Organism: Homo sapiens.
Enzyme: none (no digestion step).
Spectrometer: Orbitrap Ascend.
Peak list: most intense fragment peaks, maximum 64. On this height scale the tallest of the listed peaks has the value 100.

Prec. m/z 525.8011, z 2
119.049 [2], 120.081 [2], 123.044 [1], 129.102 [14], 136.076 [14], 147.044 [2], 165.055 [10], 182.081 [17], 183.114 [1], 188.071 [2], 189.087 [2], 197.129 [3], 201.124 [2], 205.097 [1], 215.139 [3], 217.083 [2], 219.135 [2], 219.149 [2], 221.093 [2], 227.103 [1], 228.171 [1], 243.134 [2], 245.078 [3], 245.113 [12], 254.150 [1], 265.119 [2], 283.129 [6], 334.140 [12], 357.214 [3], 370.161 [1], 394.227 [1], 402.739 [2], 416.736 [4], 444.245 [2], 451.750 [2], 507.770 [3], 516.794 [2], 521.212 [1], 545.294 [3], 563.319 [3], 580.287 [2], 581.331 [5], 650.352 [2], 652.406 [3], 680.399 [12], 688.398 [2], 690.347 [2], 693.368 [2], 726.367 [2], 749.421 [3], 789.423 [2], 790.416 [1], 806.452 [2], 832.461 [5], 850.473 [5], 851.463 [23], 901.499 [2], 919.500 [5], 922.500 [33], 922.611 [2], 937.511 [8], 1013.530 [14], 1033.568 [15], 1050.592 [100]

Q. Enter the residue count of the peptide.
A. Its length is 9 residues.

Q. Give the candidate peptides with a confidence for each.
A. KAYERALSI (0.99)

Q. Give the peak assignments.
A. y2 (219.135); y6 (688.398); y7 (851.463); y8 (922.500); b7 (832.461); b7++ (416.736); b8 (919.500); y2-H2O (201.124); b2-NH3 (183.114); prec-H2O++ (516.794); prec (1050.592); imm. Y (136.076)